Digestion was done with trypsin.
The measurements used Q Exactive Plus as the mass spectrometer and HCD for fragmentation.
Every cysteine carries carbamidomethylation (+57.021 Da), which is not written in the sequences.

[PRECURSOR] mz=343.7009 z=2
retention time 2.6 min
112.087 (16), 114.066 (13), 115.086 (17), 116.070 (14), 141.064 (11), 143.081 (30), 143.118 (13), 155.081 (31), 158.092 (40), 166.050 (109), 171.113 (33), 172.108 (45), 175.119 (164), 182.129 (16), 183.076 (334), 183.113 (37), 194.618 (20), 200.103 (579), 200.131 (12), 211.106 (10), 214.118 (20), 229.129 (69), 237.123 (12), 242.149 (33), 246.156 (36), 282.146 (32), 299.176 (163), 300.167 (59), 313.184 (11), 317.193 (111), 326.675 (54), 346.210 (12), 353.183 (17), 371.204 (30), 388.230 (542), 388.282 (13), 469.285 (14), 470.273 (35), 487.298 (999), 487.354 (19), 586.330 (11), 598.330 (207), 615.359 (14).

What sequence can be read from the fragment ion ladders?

The precursor appears at m/z 343.7009 with charge 2+; its neutral mass is 685.387 Da.

In the y series, reading runs from the C-terminus and begins at water plus a proton (19.018):
y1 175.119: +156.101 = R
y2 246.156: +71.037 = A
y3 317.193: +71.037 = A
y4 388.230: +71.037 = A
y5 487.298: +99.068 = V
y6 615.359: +128.061 = Q
Delta (MH+ - last y): 71.04 = A

We match the spectrum to AQVAAAR, calculated mass 685.387 Da.

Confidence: 99%
Labelled peaks: 175.119 (y1), 246.156 (y2), 317.193 (y3), 388.230 (y4), 194.618 (y4^2+), 487.298 (y5), 615.359 (y6), 200.103 (b2), 158.092 (y1-NH3), 229.129 (y2-NH3), 300.167 (y3-NH3), 371.204 (y4-NH3), 470.273 (y5-NH3), 598.330 (y6-NH3), 183.076 (b2-NH3), 282.146 (b3-NH3), 353.183 (b4-NH3), 172.108 (a2), 115.086 (internal-AA-CO), 143.081 (internal-AA), 143.118 (internal-VA-CO), 171.113 (internal-VA), 214.118 (internal-AAA), 242.149 (internal-VAA), 313.184 (internal-VAAA), 112.087 (immonium R-NH3)